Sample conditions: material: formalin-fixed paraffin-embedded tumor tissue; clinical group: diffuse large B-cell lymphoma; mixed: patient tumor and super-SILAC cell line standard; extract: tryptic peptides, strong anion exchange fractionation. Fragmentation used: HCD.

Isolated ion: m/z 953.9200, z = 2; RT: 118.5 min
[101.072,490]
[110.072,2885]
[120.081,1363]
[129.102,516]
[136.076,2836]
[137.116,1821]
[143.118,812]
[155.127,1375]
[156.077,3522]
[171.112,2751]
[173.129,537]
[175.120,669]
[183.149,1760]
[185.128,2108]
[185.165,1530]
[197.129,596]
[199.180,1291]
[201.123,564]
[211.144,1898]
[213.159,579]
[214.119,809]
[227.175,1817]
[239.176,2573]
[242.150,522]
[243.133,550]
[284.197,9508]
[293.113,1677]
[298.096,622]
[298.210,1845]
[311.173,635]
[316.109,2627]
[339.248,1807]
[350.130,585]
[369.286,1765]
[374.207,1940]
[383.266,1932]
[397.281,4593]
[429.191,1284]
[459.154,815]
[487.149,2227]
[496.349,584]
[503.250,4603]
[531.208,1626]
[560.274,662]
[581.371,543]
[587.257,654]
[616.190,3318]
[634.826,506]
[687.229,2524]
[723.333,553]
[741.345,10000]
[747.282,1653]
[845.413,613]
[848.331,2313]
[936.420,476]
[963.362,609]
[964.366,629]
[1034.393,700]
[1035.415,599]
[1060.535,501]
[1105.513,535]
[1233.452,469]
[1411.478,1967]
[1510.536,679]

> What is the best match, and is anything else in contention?
VAILVDDM(+15.99)ADTC(+57.02)GTIC(+57.02)H, 99%

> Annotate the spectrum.
ion	m/z
immonium H	110.072
a2+	143.118
y1+	156.077
b2+	171.112
b3+	284.197
y2-H2O+	298.096
int AIL	298.210
y2+	316.109
a4+	369.286
b4+	397.281
y3+	429.191
b5+	496.349
y5+	587.257
y6+	747.282
y7+	848.331
y8+	963.362
y8+ 13C	964.366
y9+	1034.393
y12+	1411.478
y13+	1510.536

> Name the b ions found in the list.
b2, b3, b4 and b5.

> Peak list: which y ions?
y1, y2, y3, y5, y6, y7, y8, y9, y12 and y13.

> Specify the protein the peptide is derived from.
Ribose-phosphate pyrophosphokinase 1 (PRPS1, P60891), residues 215 to 231 (not unique: other genes encoding it, 1).